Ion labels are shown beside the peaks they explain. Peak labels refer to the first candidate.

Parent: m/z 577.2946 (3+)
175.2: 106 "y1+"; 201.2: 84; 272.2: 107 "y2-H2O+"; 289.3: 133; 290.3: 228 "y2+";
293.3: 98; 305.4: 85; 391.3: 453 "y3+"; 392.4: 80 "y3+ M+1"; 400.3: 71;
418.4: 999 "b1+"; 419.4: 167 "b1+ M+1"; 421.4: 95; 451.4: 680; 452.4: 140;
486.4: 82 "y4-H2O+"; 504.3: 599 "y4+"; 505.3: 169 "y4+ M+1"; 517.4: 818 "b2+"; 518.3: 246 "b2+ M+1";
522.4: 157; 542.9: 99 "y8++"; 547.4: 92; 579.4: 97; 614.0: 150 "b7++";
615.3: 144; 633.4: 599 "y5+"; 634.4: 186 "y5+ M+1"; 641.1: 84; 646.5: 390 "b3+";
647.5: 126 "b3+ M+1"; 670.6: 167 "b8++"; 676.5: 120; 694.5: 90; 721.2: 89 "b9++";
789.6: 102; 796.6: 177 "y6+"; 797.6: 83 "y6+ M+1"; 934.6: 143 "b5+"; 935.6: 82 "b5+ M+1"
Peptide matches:
* [iTRAQ8plex]-LVEC[Carbamidomethyl]QYELTDR, 99%
Mass error: -2.3 ppm
Share of listed intensity explained: 74%
Bonds covered: 9 of 10
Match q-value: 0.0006
Protein: ARF GTPase-activating protein GIT1 (Git1, Q9Z272)
Residues: 219-229
Precursor neutral mass: 1728.862 Da
Order taken from the database: C4-Q5

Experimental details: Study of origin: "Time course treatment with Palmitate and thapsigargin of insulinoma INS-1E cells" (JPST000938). Biological source: Rattus rattus. Conditions of this sample: material: INS-1E insulinoma cells; strain: INS-1E. The protease here was trypsin. The instrument in this experiment was LTQ Orbitrap Velos; ions were fragmented by CID. MS2 resolution: low (0.5 m/z tolerance).